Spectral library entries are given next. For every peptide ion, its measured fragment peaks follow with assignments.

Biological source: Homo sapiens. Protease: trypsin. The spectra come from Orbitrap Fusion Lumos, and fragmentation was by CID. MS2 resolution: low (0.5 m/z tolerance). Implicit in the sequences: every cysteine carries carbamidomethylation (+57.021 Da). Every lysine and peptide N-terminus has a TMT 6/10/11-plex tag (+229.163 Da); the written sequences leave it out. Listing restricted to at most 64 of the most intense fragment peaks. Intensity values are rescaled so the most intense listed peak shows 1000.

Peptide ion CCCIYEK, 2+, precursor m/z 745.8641
230.20 | 162
359.28 | 29 y1-NH3
362.21 | 129 a1
376.36 | 521 y1
390.26 | 203 b1
459.33 | 56
487.36 | 28 y2-H2O
505.39 | 295 y2
522.33 | 88 a2
550.28 | 122 b2
610.32 | 42
619.34 | 83
631.16 | 31
638.74 | 41
665.37 | 50
667.23 | 108
668.51 | 711 y3
677.40 | 29
682.33 | 119 a3
691.51 | 40
692.48 | 27
700.41 | 564
710.34 | 313 b3
713.29 | 32
713.97 | 177
716.08 | 29
721.62 | 33
722.84 | 75
723.77 | 56
724.73 | 47
728.13 | 58
732.39 | 47
733.97 | 41
737.17 | 277 prec-H2O++
781.55 | 215 y4
790.49 | 31
792.51 | 25
795.41 | 159 a4
823.49 | 374 b4
903.54 | 36
941.61 | 271 y5
942.57 | 28 y5 isotope
958.54 | 51 a5
960.56 | 48
986.62 | 367 b5
1017.63 | 34
1084.65 | 44 y6-NH3
1087.55 | 82 a6
1101.62 | 484 y6
1115.60 | 723 b6
1116.69 | 38 b6 isotope
1132.57 | 51
1133.63 | 226
1244.63 | 38
1261.67 | 407
1262.71 | 30
1315.70 | 75
1316.71 | 45
1318.74 | 59
1332.70 | 757
1333.68 | 1000
1334.72 | 380
1335.71 | 482
1336.71 | 721
Confidence: high, 99%

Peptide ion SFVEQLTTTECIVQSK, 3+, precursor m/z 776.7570
376.28 | 291 y1
377.31 | 56 y1 isotope
427.32 | 41
463.36 | 279 y2
464.35 | 59
467.56 | 21
518.01 | 38
550.52 | 21
555.36 | 15
559.60 | 77
563.41 | 26 b3
573.39 | 35 y3-H2O
574.32 | 52
575.40 | 23
591.45 | 225 y3
592.42 | 66 y3 isotope
601.13 | 109
610.15 | 173 b9-H2O++
619.24 | 26
656.50 | 15
665.67 | 15
672.54 | 23 y4-H2O
673.49 | 31 y4-NH3
674.65 | 160 b10-H2O++
683.63 | 23
690.53 | 165 y4
691.58 | 62 y4 isotope
692.42 | 31
700.26 | 22
709.17 | 32
718.22 | 103
753.19 | 54
754.66 | 18
757.19 | 51
759.22 | 26
763.78 | 44
765.25 | 162
803.60 | 31 y5
804.57 | 15 y5 isotope
805.58 | 26
806.45 | 22
820.36 | 225 b5 or b12++
821.37 | 26
851.90 | 22
860.87 | 25
869.44 | 78
870.07 | 393
933.71 | 125 b14++ or b6
934.63 | 65
959.57 | 19
963.62 | 56 y6
964.57 | 26 y6 isotope
968.49 | 79
977.55 | 1000
1034.70 | 54 b7
1035.65 | 40 b7 isotope
1092.69 | 20 y7
1135.69 | 58 b8
1136.67 | 58
1236.72 | 17 b9
1237.69 | 24
1365.74 | 27 b10
1366.74 | 42
1435.87 | 16
Confidence: high, 99%

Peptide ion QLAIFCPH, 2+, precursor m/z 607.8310
207.18 | 22
230.12 | 23
235.12 | 199 y2-H2O
253.15 | 269 y2
358.26 | 38 b1
376.37 | 96
377.28 | 26
395.20 | 19 y3-H2O
401.88 | 49
413.26 | 66 y3
433.36 | 28
436.37 | 31
447.36 | 46
471.51 | 68 b2
473.37 | 45
474.34 | 33
482.46 | 59
483.75 | 55
497.24 | 22
504.36 | 53
507.03 | 21
514.33 | 21 a3
531.28 | 21
542.44 | 152 b3
553.39 | 42
557.84 | 32
560.33 | 78 y4
562.29 | 48
572.18 | 26
575.76 | 24
577.31 | 23
580.95 | 27
583.73 | 21
584.97 | 128
585.96 | 58
586.71 | 112
587.56 | 36
589.85 | 47
591.58 | 65
593.37 | 69
595.55 | 52
596.88 | 29
598.91 | 212 prec-H2O++
599.70 | 40
601.50 | 34
655.47 | 304 b4
666.02 | 40
673.24 | 32
674.68 | 34
678.12 | 23
679.03 | 22
711.42 | 37
714.97 | 31
744.45 | 38 y6
802.58 | 377 b5
832.24 | 25
833.45 | 55
838.46 | 22
839.47 | 49 y7-H2O
857.42 | 51 y7
871.59 | 111
934.58 | 117 a6
962.59 | 1000 b6
963.79 | 29 b6 isotope
Confidence: high, 99%